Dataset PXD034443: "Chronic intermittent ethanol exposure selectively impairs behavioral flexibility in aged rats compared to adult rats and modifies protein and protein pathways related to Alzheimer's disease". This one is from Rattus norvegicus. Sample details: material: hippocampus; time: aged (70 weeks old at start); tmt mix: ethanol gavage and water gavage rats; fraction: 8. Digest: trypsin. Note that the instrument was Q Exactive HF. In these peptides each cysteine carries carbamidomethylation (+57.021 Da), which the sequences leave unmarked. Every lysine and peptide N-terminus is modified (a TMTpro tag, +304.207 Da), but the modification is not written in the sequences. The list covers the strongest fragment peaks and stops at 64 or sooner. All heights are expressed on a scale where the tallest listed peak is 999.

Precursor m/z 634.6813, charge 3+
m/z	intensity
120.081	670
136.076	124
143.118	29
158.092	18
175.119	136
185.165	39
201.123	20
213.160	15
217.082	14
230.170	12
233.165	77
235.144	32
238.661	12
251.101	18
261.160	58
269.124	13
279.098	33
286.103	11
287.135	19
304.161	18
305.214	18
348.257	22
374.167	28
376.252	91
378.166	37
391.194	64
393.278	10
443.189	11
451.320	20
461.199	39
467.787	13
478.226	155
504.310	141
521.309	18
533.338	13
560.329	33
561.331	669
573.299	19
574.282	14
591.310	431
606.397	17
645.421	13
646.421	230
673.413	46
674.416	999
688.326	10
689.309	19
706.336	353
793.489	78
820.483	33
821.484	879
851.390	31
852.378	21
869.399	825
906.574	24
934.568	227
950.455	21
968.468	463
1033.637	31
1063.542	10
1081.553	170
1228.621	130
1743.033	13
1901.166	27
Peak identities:
y1	175.119
y2	304.161
y3	391.194
y4	478.226
y5	591.310
y6	706.336
y7	869.399
y8	968.468
y9	1081.553
y10	1228.621
b1	376.252
b2	504.310
b3	561.331
b4	674.416
b5	821.484
b6	934.568
b7	1033.637
y1-NH3	158.092
y2-NH3	287.135
y3-NH3	374.167
y4-NH3	461.199
y5-H2O	573.299
y5-NH3	574.282
y6-H2O	688.326
y6-NH3	689.309
y7-H2O	851.390
y7-NH3	852.378
y8-H2O	950.455
y9-H2O	1063.542
a1	348.257
a3	533.338
a4	646.421
a5	793.489
a6	906.574
int LV-CO	185.165
int IS	201.123
int LV	213.160
int SE	217.082
int IF-CO	233.165
int YD-CO	251.101
int IF	261.160
int YD	279.098
int VYD	378.166
immonium F	120.081
immonium Y	136.076
whole tag	305.214
Candidate: AQGIFLVYDISSER, probability 99%
Chemical formula: C80[13C]7H137N19[15N]2O26 | Theoretical neutral mass: 1901.0219 Da | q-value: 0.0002 | Source protein: Ras-related protein Rab-15 (Rab15, P35289) | Protein positions: 81-94 | Organism: Rattus norvegicus